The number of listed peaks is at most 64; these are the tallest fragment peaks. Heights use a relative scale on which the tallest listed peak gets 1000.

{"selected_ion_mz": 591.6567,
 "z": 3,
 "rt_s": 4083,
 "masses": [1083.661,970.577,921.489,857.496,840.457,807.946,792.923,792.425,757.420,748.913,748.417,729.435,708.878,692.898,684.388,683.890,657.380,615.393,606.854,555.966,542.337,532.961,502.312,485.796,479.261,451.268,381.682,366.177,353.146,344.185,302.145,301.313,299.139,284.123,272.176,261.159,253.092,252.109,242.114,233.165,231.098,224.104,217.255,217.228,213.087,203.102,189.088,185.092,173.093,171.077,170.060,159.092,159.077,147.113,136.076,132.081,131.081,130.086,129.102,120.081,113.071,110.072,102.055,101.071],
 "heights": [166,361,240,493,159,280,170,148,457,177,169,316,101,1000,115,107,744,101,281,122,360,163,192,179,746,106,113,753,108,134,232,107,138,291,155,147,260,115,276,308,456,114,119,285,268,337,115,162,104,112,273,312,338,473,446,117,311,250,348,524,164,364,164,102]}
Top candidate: ASTEATELLQNIRQAK [near certain]
PTMs: none
Molecular formula: C74H129N23O27
Monoisotopic mass: 1771.9428 Da
Share of listed intensity explained: 54%
Bond coverage: 12 of 15
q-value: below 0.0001
Taxon: Mus musculus
Neutral mass: 1771.948 Da
Ion assignments: 101.071: imm(Q), 102.055: imm(E), 129.102: y1-H2O+, 130.086: y1-NH3+, 131.081: a2+, 147.113: y1+, 159.077: b2+, 171.077: internal ST-H2O, 173.093: internal AT, 189.088: internal ST, 203.102: internal TE-CO, 213.087: internal TE-H2O, 231.098: internal TE, 242.114: b3-H2O+, 485.796: y8++, 502.312: y4+, 542.337: y9++, 606.854: y10++, 615.393: y5+, 657.380: y11++, 683.890: y12-H2O++, 684.388: y12-NH3++, 692.898: y12++, 729.435: y6+, 748.417: y13-H2O++, 748.913: y13-NH3++, 757.420: y13++, 807.946: y14++, 857.496: y7+, 970.577: y8+, 1083.661: y9+

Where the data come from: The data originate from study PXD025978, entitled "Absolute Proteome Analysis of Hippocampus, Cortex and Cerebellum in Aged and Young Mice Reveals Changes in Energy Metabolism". Origin (species): Mus musculus. Conditions of this sample: strain: C57BL/10J; extract: SDS lysate, MED FASP LysC and trypsin digest. For digestion, trypsin was used. Setup: Q Exactive HF, HCD.